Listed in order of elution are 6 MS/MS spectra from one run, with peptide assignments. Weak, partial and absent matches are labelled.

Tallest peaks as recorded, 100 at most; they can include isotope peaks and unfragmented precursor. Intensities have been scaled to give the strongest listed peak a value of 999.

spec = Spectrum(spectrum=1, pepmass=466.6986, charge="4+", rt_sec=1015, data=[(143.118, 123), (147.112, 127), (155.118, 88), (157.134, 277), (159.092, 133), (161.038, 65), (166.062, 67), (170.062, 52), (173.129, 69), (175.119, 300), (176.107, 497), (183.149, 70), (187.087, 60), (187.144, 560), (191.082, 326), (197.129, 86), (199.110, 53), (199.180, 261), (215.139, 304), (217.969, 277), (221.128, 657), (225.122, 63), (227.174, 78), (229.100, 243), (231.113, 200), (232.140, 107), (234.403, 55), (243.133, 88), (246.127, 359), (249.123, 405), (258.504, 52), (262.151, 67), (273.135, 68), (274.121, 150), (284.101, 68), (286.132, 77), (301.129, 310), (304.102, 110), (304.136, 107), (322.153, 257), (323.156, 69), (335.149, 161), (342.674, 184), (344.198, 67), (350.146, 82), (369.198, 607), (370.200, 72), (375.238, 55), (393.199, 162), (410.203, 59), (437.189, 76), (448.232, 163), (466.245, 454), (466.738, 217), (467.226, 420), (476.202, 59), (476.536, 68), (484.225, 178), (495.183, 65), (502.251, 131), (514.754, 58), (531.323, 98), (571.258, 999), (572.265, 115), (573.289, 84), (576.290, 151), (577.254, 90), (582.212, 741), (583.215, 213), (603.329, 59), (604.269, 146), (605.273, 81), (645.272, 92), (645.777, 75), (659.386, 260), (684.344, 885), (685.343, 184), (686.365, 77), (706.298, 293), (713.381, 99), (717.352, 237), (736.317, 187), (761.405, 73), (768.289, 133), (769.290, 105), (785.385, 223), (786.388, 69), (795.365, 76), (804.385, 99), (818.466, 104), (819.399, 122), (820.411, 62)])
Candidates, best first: {"C[+57.0215]LYHTEGEHC[+57.0215]QLC[+57.0215]R via the M+1 peak": "90%"}
Monoisotopic mass: 1861.7658 Da; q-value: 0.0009
Peak labels: a2 (246.13), y1 (175.12), y5 (736.32), y3 (448.23), y2 (335.15), y4 (576.29), b2 (274.12), y10++ (645.27), b3 (437.19), y10++ isotope (645.78), y11+++ isotope (476.54), y11+++ (476.20)

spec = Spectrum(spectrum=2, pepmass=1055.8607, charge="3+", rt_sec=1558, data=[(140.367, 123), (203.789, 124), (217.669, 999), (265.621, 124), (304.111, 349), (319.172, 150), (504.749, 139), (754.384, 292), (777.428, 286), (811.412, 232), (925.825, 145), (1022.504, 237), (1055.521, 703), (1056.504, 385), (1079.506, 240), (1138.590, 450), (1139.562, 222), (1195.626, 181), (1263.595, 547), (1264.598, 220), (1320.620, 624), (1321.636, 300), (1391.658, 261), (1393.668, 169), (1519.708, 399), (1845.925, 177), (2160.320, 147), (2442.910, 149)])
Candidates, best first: {"GTKGP[+15.9949]KGENGPVGPTGPVGAAGPSGPNGPP[+15.9949]GPAGSR": "10%", "GTKGPKGENGP[+15.9949]VGPTGPVGAAGPSGPNGPP[+15.9949]GPAGSR": "10%", "GTKGPKGENGPVGP[+15.9949]TGPVGAAGPSGPNGPP[+15.9949]GPAGSR": "5%", "GTKGPKGENGPVGPTGP[+15.9949]VGAAGPSGPNGPP[+15.9949]GPAGSR": "5%", "anything else": "70%"}
Peak labels, assuming the first: y15 (1320.62), y14 (1263.60), b12 (1138.59), y18 (1519.71), y8 (754.38), y16 (1391.66), y12 (1079.51), y11 (1022.50), y9 (811.41), y14 isotope (1264.60), b13 (1195.63), b21 (1845.93), y3 (319.17)

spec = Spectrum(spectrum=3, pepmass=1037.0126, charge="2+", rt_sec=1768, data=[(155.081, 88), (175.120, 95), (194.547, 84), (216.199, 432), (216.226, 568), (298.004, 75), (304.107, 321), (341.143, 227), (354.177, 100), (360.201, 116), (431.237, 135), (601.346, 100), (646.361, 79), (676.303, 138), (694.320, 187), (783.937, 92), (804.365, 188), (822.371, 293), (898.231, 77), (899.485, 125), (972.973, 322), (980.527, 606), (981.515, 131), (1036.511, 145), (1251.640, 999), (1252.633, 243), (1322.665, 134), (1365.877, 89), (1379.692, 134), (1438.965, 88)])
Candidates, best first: {"GAPGADGPAGAP[+15.9949]GTPGPQGIAGQR": "40%", "anything else": "60%"}
Peak labels: y13 (1251.64), y10 (980.53), y22++ (972.97), b11 (822.37), y13 isotope (1252.63), internal PGAD (341.14), b11-H2O (804.37), b9 (694.32), b9-H2O (676.30), y4 (431.24), y14 (1322.67), y15 (1379.69), y3 (360.20), b5 (354.18), y6 (601.35), y1 (175.12), internal PG (155.08)

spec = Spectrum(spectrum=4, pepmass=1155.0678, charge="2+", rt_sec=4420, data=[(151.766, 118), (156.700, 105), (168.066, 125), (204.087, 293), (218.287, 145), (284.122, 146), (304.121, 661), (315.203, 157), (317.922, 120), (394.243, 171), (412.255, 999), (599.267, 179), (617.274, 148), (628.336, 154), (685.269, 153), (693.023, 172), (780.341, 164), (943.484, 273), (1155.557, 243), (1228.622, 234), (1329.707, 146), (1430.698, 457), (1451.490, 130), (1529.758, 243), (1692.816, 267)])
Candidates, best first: {"SDIDSVYVTTN[+0.9840]GIIAMSEPPAK": "85%", "anything else": "15%"}
Monoisotopic mass: 2308.1144 Da; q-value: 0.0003
Peak labels: y4 (412.26), y14 (1430.70), y9 (943.48), y16 (1692.82), y15 (1529.76), y12 (1228.62), b6-H2O (599.27), y4-H2O (394.24), b7 (780.34), y3 (315.20), y6 (628.34), b6 (617.27)

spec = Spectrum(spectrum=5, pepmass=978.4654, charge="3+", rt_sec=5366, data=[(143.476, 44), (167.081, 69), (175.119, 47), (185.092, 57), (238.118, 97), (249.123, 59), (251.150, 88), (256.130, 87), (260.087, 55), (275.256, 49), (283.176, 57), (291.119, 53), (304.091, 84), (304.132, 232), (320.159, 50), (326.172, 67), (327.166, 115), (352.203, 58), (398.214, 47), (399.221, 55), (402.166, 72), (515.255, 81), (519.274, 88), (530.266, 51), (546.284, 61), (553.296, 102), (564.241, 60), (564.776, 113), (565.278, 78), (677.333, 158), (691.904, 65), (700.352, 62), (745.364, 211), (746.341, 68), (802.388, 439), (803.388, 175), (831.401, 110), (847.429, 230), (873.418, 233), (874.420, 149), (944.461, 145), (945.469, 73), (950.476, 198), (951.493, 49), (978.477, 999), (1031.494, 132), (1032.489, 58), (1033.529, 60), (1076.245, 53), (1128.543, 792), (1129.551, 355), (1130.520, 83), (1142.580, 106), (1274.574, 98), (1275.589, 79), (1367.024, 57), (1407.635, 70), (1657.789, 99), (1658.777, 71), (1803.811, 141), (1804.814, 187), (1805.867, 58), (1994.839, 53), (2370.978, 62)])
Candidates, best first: {"SGDNC[+57.0215]LLYTHLPLDGFPSAAGPEALC[+57.0215]R via the M+2 peak": "90%"}
Monoisotopic mass: 2930.3691 Da; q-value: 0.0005
Peak labels: y11 (1128.54), y7 (802.39), y11 isotope (1129.55), y8 (873.42), y6 (745.36), b16 isotope (1804.81), y7 isotope (803.39), y8 isotope (874.42), y9 (944.46), b16 (1803.81), y10 (1031.49), internal PSAA (327.17), y11++ (564.78), y16 (1657.79), b11 (1274.57), internal PSA-H2O (238.12), internal HL (251.15), y4 (519.27), internal PSA (256.13), y11++ isotope (565.28), y9 isotope (945.47), internal PS-H2O (167.08), internal PLD (326.17), y10 isotope (1032.49), internal PS (185.09), b3 (260.09), y1 (175.12)

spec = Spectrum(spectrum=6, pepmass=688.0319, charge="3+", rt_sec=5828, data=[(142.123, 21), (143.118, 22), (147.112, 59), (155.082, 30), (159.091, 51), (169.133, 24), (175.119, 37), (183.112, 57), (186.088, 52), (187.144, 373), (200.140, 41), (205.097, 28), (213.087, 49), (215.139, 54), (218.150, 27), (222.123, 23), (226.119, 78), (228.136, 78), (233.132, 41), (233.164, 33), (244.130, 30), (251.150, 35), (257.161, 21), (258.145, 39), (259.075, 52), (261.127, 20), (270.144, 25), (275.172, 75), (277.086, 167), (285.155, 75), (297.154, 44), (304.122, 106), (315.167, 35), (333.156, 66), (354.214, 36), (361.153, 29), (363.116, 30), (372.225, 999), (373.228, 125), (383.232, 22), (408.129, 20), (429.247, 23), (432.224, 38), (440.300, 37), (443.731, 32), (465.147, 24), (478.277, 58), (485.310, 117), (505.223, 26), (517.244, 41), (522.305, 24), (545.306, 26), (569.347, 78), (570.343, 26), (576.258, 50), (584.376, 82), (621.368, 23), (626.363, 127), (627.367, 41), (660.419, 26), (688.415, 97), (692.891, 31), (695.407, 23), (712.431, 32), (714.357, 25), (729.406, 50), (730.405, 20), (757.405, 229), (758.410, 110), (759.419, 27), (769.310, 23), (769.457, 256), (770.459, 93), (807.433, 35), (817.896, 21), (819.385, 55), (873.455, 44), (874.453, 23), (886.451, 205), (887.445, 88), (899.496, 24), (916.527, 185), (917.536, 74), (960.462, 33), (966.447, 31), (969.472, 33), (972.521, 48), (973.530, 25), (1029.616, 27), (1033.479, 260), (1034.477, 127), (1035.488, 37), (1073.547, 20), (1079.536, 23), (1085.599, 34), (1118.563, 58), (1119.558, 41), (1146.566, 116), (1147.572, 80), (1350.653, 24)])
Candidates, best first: {"[+57.0215]-RLLEGMEM[+15.9949]IFGQVIPGAK": "70%", "anything else": "30%"}
Peak labels: y4 (372.23), b8 (1033.48), y8 (769.46), b6 (757.41), b7 (886.45), y9 (916.53), internal EM[+15.9949] (277.09), b5 (626.36), b8 isotope (1034.48), y4 isotope (373.23), y5 (485.31), b9 (1146.57), b6 isotope (758.41), y8 isotope (770.46), y6 (584.38), b9 isotope (1147.57), internal PGA (226.12), b4 (569.35), internal QV (228.14), y3 (275.17), internal GQV (285.16), y9 isotope (917.54), internal FGQ (333.16), y1 (147.11), internal EM[+15.9949]-H2O (259.08), internal GQ (186.09), a6 (729.41), internal M[+15.9949]I-CO (233.13), y2-H2O (200.14), b5 isotope (627.37), b8++ (517.24), y3-NH3 (258.15), internal FGQV (432.22), b3 (440.30), b8 2nd isotope (1035.49), y4-H2O (354.21), b7++ (443.73), y7 (712.43), internal PG (155.08), internal FG (205.10), b6 2nd isotope (759.42), y10 (1029.62), y2 (218.15), b11 (1350.65), y9-NH3 (899.50), internal GMEM[+15.9949] (465.15), y7-NH3 (695.41), y3-H2O (257.16), internal MEM[+15.9949] (408.13), a6 isotope (730.41), internal M[+15.9949]I (261.13)

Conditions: In terms of species, the sample is from Bos taurus. The sample: material: anterior pituitary; time: 21 weeks of age. Proteins were subjected to digestion with trypsin. The peptide ions were fragmented by HCD; the mass spectrometer was Q Exactive HF.